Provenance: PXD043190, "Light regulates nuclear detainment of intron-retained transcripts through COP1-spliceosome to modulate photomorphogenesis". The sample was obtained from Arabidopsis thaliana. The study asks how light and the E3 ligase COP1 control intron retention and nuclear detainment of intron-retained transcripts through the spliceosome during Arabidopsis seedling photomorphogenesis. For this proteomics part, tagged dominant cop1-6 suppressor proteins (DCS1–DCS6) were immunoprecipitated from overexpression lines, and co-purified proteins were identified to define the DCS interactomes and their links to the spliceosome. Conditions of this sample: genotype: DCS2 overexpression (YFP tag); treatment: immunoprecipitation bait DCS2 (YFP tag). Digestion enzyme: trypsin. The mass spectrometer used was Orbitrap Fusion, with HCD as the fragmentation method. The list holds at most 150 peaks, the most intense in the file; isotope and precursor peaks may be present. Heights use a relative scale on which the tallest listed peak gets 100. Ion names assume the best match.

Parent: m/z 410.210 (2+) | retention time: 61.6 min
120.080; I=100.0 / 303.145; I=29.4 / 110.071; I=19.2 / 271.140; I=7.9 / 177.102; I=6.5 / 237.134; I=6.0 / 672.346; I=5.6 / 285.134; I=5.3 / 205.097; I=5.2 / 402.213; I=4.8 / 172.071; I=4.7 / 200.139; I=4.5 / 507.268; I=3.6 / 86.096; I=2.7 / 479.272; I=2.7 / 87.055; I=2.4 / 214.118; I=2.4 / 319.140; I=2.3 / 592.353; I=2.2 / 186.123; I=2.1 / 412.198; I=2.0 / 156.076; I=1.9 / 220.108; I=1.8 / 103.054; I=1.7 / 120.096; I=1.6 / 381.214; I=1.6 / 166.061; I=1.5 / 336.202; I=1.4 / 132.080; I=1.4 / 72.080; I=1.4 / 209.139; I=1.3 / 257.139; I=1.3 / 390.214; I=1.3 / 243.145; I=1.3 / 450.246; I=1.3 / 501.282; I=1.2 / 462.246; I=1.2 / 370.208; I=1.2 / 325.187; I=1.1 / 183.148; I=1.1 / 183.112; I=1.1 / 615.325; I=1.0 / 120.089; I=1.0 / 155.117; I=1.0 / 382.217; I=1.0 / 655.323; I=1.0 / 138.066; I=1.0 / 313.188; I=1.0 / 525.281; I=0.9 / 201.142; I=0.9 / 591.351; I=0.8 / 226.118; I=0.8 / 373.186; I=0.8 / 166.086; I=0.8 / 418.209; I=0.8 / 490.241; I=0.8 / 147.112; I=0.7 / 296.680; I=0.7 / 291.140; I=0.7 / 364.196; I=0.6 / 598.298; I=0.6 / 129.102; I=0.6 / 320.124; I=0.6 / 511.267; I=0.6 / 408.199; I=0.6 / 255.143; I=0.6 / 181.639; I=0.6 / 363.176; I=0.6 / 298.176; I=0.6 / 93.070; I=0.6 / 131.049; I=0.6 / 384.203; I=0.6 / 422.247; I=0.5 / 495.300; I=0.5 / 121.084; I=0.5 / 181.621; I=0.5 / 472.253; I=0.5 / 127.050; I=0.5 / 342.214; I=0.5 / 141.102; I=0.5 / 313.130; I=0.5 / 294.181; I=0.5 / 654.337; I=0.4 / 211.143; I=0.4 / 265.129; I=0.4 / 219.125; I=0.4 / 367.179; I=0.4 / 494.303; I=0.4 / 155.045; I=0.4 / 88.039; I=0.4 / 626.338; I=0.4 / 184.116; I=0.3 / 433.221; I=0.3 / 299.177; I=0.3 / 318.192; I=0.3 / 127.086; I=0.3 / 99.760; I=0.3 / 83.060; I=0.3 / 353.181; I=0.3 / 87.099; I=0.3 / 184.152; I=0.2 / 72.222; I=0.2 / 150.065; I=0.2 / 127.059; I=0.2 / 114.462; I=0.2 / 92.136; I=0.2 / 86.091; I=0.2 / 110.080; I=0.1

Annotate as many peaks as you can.
166.086 is y1 +F; 303.145 is y2 +H; 402.213 is y3 +V; 501.282 is y4 +V; 615.325 is y5 +N; 672.346 is y6 +G; 205.097 is b2 +FG; 319.140 is b3 +N; 418.209 is b4 +V; 654.337 is b6 +VH; 285.134 is y2-H2O; 384.203 is y3-H2O; 598.298 is y5-NH3; 655.323 is y6-NH3; 177.102 is a2; 390.214 is a4; 626.338 is a6; 172.071 is int. GN; 186.123 is int. NV-CO; 209.139 is int. VH-CO; 214.118 is int. NV; 237.134 is int. VH; 271.140 is int. GNV; 313.188 is int. NVV; 336.202 is int. VVH; 370.208 is int. GNVV; 450.246 is int. NVVH; 72.080 is Imm-V; 87.055 is Imm-N; 110.071 is Imm-H; 120.080 is Imm-F; 121.084 is Imm-F+i

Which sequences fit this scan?
FGNVVHF [0.98]